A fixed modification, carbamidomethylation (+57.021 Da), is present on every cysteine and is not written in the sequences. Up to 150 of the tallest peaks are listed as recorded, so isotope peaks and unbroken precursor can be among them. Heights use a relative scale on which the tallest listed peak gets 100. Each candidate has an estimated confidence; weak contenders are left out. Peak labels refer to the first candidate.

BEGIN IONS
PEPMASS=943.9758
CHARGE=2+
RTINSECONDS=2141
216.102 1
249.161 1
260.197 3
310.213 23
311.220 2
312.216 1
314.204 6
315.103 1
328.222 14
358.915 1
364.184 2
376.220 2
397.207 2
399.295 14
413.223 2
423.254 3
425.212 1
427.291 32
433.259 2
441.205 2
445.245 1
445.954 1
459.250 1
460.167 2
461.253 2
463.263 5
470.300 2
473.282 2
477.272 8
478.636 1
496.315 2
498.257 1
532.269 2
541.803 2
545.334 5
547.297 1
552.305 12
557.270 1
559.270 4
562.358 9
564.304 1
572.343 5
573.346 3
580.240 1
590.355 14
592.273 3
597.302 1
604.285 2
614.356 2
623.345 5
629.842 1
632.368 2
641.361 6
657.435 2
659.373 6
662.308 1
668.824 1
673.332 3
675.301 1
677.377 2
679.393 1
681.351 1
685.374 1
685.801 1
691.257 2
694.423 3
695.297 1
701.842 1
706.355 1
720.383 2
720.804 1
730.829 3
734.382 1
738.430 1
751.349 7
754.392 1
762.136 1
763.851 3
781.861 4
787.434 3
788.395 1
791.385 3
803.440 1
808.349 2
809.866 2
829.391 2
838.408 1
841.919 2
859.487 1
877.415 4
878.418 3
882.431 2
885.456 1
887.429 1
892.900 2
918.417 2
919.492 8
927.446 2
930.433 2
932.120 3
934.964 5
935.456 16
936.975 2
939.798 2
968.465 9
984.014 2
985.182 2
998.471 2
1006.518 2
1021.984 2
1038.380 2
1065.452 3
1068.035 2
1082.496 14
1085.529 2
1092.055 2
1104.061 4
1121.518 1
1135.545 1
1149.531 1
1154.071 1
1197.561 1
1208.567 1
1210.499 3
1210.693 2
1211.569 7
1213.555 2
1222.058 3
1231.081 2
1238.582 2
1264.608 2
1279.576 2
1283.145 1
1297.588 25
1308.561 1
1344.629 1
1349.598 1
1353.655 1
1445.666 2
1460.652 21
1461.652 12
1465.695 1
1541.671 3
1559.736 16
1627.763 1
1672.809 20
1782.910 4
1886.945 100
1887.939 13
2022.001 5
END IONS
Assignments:
260.197,y2
423.254,y3
552.305,y4
623.345,y5
968.465,y8
1082.496,y9
1297.588,y11
1460.652,y12
730.829,y12(2+)
1559.736,y13
1672.809,y14
887.429,y15(2+)
328.222,b3
427.291,b4
590.355,b5
677.377,b6
919.492,b8
1006.518,b9
1135.545,b10
1264.608,b11
1627.763,b14
734.382,y6-H2O
1279.576,y11-H2O
310.213,b3-H2O
572.343,b5-H2O
659.373,b6-H2O
787.434,b7-H2O
399.295,a4
562.358,a5
934.964,p-H2O(2+)
935.456,p-NH3(2+)
1886.945,p
376.220,int IVY
460.167,int NSEE
477.272,int TIVY
573.346,b5-H2O M+1
1461.652,y12 M+1
1887.939,p M+1
Plausible peptides:
1. ITIVYSQNSEEAEYLK: confident
Modified residues: none
Molecular formula: C84H131N19O30
Theoretical neutral mass: 1885.9309 Da
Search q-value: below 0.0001
Neutral mass: 1885.937 Da

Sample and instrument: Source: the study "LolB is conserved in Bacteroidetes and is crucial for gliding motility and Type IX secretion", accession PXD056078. Material from Flavobacterium johnsoniae was analysed. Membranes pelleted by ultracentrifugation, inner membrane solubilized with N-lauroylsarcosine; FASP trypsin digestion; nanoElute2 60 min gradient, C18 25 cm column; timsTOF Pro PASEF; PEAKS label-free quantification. Digestion enzyme: trypsin. Tandem mass spectra were obtained on timsTOF Pro.